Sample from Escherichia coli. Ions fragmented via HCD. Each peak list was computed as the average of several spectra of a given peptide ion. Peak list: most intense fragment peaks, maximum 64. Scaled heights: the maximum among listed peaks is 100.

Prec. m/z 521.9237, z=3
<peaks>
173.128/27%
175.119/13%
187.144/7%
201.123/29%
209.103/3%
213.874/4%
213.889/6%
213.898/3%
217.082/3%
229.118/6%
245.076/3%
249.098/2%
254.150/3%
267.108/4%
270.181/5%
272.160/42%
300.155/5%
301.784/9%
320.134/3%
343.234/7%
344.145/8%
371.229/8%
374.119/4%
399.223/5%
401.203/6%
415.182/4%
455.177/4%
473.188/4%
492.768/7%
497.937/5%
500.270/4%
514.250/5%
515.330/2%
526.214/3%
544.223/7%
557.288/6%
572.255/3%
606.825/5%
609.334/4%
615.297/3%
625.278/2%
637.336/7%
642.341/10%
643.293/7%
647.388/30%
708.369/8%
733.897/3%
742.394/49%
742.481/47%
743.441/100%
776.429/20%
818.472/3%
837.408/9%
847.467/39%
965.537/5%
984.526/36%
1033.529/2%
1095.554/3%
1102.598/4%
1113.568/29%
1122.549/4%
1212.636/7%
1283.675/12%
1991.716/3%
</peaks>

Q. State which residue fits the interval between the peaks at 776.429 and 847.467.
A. The separation is 71.038, consistent with alanine (A) at residue mass 71.037.

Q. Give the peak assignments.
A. y1 +R (175.12) | y5 (647.39) | y6 +E (776.43) | y7 +A (847.47) | y8 +H (984.53) | y8^2 (492.77) | y9 +E (1113.57) | y9^2 (557.29) | y10 +V (1212.64) | y10^2 (606.83) | y11 +A (1283.68) | y11^2 (642.34) | y9-18 (1095.55) | b3-98 (254.15) | internal VAV (270.18) | internal AVE (300.16) | internal VAVE (399.22)

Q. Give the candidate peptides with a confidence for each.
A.
1. T[Phospho]VAVEHAEPVYLR (prob. 0.99)

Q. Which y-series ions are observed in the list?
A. y1, y5, y6, y7, y8, y9, y10 and y11.

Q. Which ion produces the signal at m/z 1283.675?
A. Identity of m/z 1283.675: y11 - the last 11 residues (AVEHAEPVYLR), charge 1+.

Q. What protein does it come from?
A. tRNA threonylcarbamoyladenosine biosynthesis protein TsaB (tsaB, P76256), residues 207 to 219.